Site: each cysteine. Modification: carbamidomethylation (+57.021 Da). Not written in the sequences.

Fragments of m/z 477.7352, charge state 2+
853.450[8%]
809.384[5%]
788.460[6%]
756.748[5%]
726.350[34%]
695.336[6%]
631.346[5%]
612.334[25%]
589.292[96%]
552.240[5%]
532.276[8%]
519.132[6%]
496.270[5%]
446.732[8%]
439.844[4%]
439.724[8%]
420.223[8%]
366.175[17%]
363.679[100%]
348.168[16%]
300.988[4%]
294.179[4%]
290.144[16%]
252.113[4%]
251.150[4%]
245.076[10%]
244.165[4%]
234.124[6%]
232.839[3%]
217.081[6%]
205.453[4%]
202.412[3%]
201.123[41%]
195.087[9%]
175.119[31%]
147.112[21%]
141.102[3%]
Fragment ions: y1 = 175.12, int(HG) = 195.09, a2 = 201.12, int(ED-CO) = 217.08, int(ED) = 245.08, int(IH) = 251.15, y2 = 290.14, b3-H2O = 348.17, y6^2 = 363.68, b3 = 366.18, y7^2 = 420.22, y4 = 532.28, y5 = 589.29, y6 = 726.35
Assignment: DIHGLEDR
Conf.: 99%
Precursor error: -0.8 ppm; Protein: Chromosomal replication initiator protein DnaA (dnaA, Q6MRS1); Observed mass: 953.456 Da; Stretches of unproven order: L5-E6

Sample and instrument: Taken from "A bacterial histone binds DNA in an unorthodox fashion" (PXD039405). Sample details: organism: Bdellovibrio bacteriovorus; material: cells; extract: whole cell extract; method: Q Exactive, HCD, 120 min gradient. Proteins were subjected to digestion with trypsin. Frag. method: HCD.